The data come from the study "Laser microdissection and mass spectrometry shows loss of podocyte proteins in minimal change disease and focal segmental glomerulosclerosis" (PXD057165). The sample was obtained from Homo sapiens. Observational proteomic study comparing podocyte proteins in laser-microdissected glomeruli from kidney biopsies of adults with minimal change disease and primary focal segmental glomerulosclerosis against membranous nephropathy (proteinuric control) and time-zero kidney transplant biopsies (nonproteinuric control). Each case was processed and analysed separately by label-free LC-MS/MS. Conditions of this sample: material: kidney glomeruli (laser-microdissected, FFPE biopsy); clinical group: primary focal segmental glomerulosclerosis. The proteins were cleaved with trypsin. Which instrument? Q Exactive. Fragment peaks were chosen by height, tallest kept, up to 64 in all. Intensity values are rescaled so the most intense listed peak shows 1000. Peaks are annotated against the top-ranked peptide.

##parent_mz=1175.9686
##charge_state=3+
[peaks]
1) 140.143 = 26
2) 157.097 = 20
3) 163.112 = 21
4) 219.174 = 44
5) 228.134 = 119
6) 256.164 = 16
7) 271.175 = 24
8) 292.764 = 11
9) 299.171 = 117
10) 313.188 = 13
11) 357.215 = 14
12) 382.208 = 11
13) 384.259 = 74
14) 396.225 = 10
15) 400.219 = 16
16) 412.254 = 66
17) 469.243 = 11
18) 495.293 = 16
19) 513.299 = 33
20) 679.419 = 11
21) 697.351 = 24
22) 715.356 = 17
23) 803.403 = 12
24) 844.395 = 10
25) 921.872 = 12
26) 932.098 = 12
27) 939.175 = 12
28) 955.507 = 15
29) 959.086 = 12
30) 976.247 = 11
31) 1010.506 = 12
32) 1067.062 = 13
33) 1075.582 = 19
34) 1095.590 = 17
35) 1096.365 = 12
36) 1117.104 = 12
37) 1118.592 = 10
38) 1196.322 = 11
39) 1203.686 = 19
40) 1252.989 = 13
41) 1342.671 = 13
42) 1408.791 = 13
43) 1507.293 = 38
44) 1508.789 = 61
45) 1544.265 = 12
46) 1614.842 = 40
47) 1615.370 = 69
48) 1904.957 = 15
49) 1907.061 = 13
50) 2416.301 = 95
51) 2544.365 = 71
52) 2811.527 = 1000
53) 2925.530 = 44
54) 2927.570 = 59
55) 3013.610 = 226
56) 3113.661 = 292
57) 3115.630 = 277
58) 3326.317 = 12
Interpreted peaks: 2811.527 y27, 3013.610 y29, 228.134 b3, 299.171 b4, 2416.301 y23, 384.259 a5, 2544.365 y24, 412.254 b5, 1507.293 y29++, 513.299 b6, 271.175 a4, 697.351 b8-H2O, 157.097 b2, 1075.582 y10, 1203.686 y11, 715.356 b8, 495.293 b6-H2O, 256.164 int(AAL), 1067.062 y20++, 313.188 int(QAI), 396.225 int(PAVQ)
Possible sequences: {"GVAALTSDPAVQAIVLDTASDVLDKASSLIEEAKK": "90%"}
Molecular formula: C153H261N39O55
Error: +0.4 ppm
Share of listed intensity explained: 61%
Bond coverage: 11 of 34
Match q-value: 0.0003
Source protein: Talin-1 (TLN1, Q9Y490)
Residues: 1137-1171
Taxon: Homo sapiens
Precursor neutral mass: 3524.884 Da
Order not fixed by the main ion series: G1-V2, S7-D8, P9-V11, A13-V15, L16-D24, A26-K35